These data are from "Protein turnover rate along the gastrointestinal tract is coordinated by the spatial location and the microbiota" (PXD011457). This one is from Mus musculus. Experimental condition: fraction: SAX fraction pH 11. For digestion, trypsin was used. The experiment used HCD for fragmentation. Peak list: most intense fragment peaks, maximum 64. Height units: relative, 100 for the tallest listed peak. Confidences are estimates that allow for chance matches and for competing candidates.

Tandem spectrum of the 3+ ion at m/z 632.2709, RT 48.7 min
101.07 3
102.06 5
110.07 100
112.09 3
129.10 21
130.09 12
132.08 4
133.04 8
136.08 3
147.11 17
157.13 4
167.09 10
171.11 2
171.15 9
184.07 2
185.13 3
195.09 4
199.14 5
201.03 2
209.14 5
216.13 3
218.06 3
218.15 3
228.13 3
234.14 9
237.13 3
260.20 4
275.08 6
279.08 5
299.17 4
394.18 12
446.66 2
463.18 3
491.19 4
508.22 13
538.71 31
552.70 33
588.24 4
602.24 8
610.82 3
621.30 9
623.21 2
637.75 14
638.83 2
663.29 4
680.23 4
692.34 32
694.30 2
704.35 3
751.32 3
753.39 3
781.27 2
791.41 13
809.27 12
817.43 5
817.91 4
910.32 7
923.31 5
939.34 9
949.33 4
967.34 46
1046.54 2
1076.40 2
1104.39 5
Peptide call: C[Pyro-carbamidomethyl]YRC[Carbamidomethyl]GETGHVAINC[Carbamidomethyl]SK - 70% or something unlisted - 30%
Precursor neutral mass: 1893.791 Da
Peak assignments: 147.11 = y1, 234.14 = y2, 394.18 = y3, 508.22 = y4, 621.30 = y5, 692.34 = y6, 791.41 = y7, 463.18 = b3, 623.21 = b4, 680.23 = b5, 809.27 = b6, 910.32 = b7, 967.34 = b8, 1104.39 = b9, 552.70 = b9 2+, 602.24 = b10 2+, 637.75 = b11 2+, 694.30 = b12 2+, 751.32 = b13 2+, 129.10 = y1-H2O, 130.09 = y1-NH3, 216.13 = y2-H2O, 491.19 = y4-NH3, 446.66 = b7-H2O 2+, 949.33 = b8-H2O, 279.08 = a2, 781.27 = a6, 939.34 = a8, 1076.40 = a9, 157.13 = int AI-CO, 167.09 = int GH-CO, 171.11 = int VA, 185.13 = int AI, 195.09 = int GH, 209.14 = int HV-CO, 218.06 = int C[Carbamidomethyl]G, 228.13 = int IN, 237.13 = int HV, 275.08 = int NC[Carbamidomethyl], 299.17 = int AIN, 102.06 = imm. E, 110.07 = imm. H, 112.09 = imm. R-NH3, 133.04 = imm. C(cam), 136.08 = imm. Y